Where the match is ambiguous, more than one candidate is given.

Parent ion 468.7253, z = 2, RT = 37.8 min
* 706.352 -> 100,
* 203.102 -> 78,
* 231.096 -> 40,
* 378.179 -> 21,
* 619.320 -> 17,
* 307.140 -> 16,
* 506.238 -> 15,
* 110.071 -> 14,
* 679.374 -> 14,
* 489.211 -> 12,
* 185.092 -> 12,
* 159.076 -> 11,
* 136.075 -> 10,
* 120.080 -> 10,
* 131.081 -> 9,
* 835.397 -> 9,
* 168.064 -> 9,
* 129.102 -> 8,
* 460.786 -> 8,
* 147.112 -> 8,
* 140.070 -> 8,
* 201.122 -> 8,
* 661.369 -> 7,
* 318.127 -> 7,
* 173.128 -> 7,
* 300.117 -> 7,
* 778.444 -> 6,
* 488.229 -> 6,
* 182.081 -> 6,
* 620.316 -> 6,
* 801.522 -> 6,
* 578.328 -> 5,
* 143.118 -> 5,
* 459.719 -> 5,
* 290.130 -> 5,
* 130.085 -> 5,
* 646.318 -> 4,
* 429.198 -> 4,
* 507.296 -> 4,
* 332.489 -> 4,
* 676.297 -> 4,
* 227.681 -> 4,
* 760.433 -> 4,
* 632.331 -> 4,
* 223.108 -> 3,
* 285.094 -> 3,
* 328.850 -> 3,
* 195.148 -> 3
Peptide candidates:
1) TESIQAC[Carbamidomethyl]K | 0.50
2) TESLQAC[Carbamidomethyl]K | 0.50
Leucine and isoleucine cannot be told apart here.
Observed mass: 935.436 Da
Ions assigned (best match): y1-H2O (129.102), y1-NH3 (130.085), y1 (147.112), int(SI-CO) (173.128), int(SI) (201.122), a2 (203.102), b2 (231.096), a3 (290.130), b3-H2O (300.117), y2 (307.140), b3 (318.127), y3 (378.179), precursor-H2O^2+ (459.719), y4-H2O (488.229), y4-NH3 (489.211), y4 (506.238), y5 (619.320), y6 (706.352), y7 (835.397)

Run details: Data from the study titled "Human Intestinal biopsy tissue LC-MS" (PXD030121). The sample was sourced from Homo sapiens. Proteomic analysis of colon biopsy tissue from ulcerative colitis patients, comparing responders and non-responders to infliximab, and severe versus mild disease without infliximab history. The aim is to identify candidate drug targets and predictors of non-response to infliximab. The sample: material: colon biopsy tissue; clinical group: severe ulcerative colitis; treatment: none (no infliximab history). Digestion was done with trypsin. The measurements used Orbitrap Exploris 480 as the mass spectrometer and HCD for fragmentation.